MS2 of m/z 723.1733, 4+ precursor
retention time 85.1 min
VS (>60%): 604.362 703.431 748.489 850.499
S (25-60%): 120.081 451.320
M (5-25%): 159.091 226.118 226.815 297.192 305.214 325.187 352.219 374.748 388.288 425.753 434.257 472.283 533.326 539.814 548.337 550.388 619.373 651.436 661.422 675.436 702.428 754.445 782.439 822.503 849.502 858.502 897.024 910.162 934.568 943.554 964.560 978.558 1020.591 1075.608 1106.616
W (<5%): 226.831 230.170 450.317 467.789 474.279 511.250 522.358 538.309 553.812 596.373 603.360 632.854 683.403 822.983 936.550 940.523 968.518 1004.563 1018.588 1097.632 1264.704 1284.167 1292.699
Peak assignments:
- immonium F, 120.081
- immonium W, 159.091
- int(PAG), 226.118
- whole tag, 305.214
- int(PAGV), 325.187
- y4(2+), 374.748
- b1, 434.257
- y1, 451.320
- y5(2+), 467.789
- int(PAGVAD), 511.250
- b2, 533.326
- int(DK[+304.2071]), 548.337
- y2, 550.388
- int(K[+304.2071]Y), 596.373
- b3, 604.362
- int(ADK[+304.2071]), 619.373
- y3, 651.436
- a4, 675.436
- b4, 703.431
- y4, 748.489
- int(ADK[+304.2071]Y), 782.439
- a5, 822.503
- y8(2+), 822.983
- y9-H2O(2+), 849.502
- b5, 850.499
- y9(2+), 858.502
- b12(2+), 897.024
- y5, 934.568
- y11(2+), 936.550
- b13(2+), 978.558
- b7, 1018.588
- y13(2+), 1020.591
- b8, 1075.608
- y6, 1097.632
Candidate sequences:
- [+304.2071]-EVAVFPAGVADK[+304.2071]YWPTVK[+304.2071] | confident
Modified residues: a TMTpro tag on the N-terminus, a TMTpro tag on K12 and a TMTpro tag on K18; Intensity explained: 81%; Neutral mass: 2888.664 Da; Residues the ladder does not order: P6-A7, D11-K12

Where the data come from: Proteolysis: trypsin. The instrument in this experiment was Orbitrap Fusion Lumos.